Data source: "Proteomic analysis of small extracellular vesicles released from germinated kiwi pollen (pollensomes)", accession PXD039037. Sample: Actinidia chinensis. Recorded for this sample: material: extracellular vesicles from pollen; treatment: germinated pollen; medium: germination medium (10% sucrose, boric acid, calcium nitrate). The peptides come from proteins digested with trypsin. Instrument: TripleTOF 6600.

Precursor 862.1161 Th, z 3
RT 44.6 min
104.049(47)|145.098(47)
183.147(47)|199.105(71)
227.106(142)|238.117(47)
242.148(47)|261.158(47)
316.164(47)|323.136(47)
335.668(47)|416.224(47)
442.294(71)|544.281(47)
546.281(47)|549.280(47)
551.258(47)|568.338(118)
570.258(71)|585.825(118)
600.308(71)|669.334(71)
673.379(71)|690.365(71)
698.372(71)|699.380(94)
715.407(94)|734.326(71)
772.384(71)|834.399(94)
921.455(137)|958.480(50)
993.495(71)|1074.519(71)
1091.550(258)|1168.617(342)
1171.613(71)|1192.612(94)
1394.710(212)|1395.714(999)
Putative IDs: {"C[Carbamidomethyl]IVQVSYAIGVPEPLSVFVDTYK": "90%"}
Explained intensity: 31%; Backbone bonds with an ion: 7 of 22; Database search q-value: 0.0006
Peak annotations:
  772.384 y6
  958.480 y8
  1168.617 y10
  1394.710 y12
  600.308 b5
  921.455 b8
  1091.550 b10
  669.334 b6-H2O
  1074.519 b10-NH3
  242.148 internal-AIG